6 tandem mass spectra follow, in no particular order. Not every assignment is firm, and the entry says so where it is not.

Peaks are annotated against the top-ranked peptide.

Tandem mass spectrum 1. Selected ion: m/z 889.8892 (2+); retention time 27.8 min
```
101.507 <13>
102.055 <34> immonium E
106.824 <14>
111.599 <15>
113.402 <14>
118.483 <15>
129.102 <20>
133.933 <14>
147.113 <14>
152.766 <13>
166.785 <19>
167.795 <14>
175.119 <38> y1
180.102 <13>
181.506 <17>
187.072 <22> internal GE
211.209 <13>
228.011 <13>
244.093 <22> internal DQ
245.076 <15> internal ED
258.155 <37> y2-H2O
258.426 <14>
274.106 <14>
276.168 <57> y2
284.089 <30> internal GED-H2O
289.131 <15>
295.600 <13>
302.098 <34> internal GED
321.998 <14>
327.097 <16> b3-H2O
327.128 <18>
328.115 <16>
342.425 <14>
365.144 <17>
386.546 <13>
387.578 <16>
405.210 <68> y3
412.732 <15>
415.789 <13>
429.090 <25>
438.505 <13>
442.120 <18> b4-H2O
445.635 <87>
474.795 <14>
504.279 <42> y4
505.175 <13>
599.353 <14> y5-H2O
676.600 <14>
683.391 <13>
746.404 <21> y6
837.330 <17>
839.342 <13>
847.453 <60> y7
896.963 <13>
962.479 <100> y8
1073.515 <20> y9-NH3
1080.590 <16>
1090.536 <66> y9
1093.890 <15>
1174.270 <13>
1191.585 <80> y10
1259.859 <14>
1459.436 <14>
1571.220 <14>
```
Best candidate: (carb)-DGEDQTQDTELVETR
Estimated confidence: 0.99

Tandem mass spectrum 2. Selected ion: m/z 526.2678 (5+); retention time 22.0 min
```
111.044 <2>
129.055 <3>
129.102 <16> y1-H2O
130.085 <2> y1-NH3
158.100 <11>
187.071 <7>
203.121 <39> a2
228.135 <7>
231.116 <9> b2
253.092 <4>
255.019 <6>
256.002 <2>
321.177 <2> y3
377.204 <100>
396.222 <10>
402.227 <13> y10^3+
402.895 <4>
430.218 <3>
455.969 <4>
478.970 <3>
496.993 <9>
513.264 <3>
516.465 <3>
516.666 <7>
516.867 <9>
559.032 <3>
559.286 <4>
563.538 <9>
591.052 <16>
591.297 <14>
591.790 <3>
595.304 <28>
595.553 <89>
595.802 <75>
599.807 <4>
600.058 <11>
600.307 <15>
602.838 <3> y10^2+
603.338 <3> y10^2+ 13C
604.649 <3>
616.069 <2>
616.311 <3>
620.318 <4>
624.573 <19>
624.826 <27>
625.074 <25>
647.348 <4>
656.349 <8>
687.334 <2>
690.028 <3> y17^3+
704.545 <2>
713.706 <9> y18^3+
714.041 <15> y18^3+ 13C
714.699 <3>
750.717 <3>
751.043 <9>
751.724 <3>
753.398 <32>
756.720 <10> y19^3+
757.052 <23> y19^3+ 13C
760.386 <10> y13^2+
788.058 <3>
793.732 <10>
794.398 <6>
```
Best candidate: MVQEAEKYKAEDEKQRDKVSSK at M+1
Estimated confidence: 0.85
Not ruled out: another sequence or form - 0.15

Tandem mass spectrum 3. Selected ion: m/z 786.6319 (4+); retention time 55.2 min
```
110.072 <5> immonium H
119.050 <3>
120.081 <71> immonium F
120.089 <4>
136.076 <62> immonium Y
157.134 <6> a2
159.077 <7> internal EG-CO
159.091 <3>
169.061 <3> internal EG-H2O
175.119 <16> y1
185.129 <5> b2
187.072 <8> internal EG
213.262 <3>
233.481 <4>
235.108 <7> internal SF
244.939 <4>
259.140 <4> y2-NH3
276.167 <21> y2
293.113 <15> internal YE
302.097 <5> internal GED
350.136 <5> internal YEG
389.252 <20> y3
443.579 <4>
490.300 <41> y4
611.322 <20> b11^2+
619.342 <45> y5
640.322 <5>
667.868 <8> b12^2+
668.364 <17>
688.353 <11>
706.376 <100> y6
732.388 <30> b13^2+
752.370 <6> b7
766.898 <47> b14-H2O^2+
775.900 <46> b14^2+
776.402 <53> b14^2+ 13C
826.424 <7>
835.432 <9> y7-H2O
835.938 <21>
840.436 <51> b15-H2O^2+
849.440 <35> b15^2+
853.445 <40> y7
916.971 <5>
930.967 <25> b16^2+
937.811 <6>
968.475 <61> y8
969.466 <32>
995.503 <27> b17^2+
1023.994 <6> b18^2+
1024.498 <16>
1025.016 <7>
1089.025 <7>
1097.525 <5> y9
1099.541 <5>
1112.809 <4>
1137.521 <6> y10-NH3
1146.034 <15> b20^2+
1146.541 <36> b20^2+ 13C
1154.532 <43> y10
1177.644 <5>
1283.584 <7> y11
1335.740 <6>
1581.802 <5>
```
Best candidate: ALSSQHQARIEIESFYEGEDFSETLTR
Estimated confidence: 0.99

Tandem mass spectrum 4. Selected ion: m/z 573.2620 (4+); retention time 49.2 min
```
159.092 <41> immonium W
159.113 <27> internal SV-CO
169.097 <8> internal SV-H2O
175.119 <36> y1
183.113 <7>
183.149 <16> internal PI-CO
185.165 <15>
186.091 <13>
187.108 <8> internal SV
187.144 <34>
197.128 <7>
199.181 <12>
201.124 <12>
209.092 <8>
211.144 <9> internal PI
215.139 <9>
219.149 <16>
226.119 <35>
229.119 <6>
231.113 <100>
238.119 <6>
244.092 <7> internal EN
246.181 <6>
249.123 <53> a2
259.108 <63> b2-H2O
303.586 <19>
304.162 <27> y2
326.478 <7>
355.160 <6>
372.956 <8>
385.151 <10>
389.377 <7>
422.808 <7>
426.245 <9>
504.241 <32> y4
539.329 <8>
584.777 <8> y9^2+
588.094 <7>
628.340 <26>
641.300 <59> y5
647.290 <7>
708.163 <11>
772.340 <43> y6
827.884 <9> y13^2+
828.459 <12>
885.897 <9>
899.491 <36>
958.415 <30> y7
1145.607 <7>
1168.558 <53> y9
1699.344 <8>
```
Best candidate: EFGSVDDENKPIWMHAEER at M+1
Estimated confidence: 0.90

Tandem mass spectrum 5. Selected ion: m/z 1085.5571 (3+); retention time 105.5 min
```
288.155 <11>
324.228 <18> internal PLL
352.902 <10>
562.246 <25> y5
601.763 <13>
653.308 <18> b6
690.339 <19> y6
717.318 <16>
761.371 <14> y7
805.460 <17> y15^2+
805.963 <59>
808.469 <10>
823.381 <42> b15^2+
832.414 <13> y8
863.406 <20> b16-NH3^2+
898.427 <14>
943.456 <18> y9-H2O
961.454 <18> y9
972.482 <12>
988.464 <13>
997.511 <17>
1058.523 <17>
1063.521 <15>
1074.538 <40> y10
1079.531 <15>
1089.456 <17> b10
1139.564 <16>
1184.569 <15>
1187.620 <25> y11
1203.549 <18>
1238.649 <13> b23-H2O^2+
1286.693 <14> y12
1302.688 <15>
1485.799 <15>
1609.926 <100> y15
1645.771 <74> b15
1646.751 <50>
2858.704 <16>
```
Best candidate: AVMDHVSDSFLETNVPLLVLIEAAKN(deam)GNEK
Estimated confidence: 0.80
Not ruled out: AVMDHVSDSFLETNVPLLVLIEAAKNGN(deam)EK - 0.10
Localization is not certain.

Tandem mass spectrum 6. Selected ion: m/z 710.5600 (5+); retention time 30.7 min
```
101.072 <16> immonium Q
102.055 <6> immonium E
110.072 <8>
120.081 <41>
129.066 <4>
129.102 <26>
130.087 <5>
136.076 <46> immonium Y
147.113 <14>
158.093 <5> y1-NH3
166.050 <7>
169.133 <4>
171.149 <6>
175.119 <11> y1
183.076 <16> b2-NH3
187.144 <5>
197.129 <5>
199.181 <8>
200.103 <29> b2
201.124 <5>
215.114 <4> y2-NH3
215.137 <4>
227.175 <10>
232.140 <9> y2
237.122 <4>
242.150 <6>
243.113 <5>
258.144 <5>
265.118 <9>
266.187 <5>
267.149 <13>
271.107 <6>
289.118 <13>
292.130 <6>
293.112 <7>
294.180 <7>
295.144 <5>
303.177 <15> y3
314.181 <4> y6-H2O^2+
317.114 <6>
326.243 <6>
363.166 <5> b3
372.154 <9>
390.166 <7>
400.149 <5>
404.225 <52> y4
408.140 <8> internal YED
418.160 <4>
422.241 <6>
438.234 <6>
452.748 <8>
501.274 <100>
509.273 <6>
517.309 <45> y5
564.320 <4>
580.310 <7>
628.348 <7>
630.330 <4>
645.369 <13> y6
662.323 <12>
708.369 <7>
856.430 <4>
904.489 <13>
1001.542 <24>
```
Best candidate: AQYEDIAQKSKAEAESLYQSKYEELQITAGR at M+1
Estimated confidence: 0.90

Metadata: Sample origin: Homo sapiens. Proteins were cut into peptides with trypsin. Peptides were fragmented with HCD.